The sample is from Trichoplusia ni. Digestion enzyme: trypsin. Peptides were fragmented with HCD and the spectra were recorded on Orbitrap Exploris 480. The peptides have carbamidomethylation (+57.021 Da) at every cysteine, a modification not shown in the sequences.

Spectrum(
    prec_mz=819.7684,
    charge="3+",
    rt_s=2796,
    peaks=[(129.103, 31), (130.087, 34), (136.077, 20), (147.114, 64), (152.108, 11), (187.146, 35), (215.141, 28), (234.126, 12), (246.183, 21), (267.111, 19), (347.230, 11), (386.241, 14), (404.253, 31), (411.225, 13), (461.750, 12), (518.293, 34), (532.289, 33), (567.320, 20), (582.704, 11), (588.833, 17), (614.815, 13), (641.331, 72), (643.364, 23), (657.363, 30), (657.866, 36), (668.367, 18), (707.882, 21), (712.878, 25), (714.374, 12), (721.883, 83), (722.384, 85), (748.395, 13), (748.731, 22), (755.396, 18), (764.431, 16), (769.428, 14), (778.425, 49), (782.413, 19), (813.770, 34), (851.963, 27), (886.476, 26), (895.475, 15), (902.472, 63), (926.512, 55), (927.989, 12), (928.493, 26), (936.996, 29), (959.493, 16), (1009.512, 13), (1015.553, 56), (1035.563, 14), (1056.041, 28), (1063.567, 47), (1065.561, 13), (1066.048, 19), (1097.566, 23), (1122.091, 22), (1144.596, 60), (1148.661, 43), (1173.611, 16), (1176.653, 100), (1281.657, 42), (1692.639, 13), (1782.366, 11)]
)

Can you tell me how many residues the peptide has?
Peptide length = 21 residues.

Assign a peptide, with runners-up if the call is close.
1) LTLNVNRDHIHEIFSTYGTVK (confidence 0.99)

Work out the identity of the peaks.
129.103,y1-H2O
130.087,y1-NH3
136.077,Imm-Y
147.114,y1
187.146,a2
215.141,b2
246.183,y2
267.111,int HE
347.230,y3
386.241,y4-H2O
404.253,y4
532.289,b9(2+)
567.320,y5
588.833,b10(2+)
641.331,y11(2+)
657.363,b11(2+)
657.866,b11(2+) isotope
668.367,y6
712.878,b12-H2O(2+)
721.883,b12(2+)
722.384,b12(2+) isotope
748.395,y19(3+)
748.731,y19(3+) isotope
755.396,y7
769.428,b13-H2O(2+)
778.425,b13(2+)
813.770,p-H2O(3+)
851.963,b14(2+)
886.476,b15-H2O(2+)
895.475,b15(2+)
902.472,y8
926.512,b8
936.996,b16-H2O(2+)
1015.553,y9
1056.041,b18(2+)
1063.567,b9
1097.566,b19-H2O(2+)
1122.091,y19(2+)
1144.596,y10
1148.661,a10
1176.653,b10
1281.657,y11